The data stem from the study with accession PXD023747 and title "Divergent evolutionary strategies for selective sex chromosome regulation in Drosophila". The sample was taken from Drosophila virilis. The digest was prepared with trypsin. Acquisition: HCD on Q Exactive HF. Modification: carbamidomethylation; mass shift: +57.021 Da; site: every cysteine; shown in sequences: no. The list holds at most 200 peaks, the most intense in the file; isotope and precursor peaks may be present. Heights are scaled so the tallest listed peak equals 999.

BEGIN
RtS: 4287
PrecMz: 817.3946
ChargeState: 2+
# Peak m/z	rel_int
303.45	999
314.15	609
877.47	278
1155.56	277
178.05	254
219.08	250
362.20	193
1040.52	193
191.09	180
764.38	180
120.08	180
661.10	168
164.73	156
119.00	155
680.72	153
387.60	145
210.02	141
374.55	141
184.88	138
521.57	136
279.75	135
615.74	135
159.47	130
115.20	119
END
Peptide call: MSIFDYLESSVNTK
Chance of being right: 90%
Mods: none
Formula: C72H112N16O25S
Mass error: +2.5 ppm
Bonds covered: 6 of 13
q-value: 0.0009
From protein: G-patch domain-containing protein (Dvir\GJ11250, B4LCT3)
Protein's organism: Drosophila virilis
Measured neutral mass: 1632.775 Da
Order not fixed by the main ion series: M1-S2, I3-F4, E8-V11, N12-K14
Ions assigned:
  362.20 y3
  764.38 y7
  877.47 y8
  1040.52 y9
  1155.56 y10
  219.08 b2
  314.15 b3-18
  191.09 a2
  120.08 Imm-F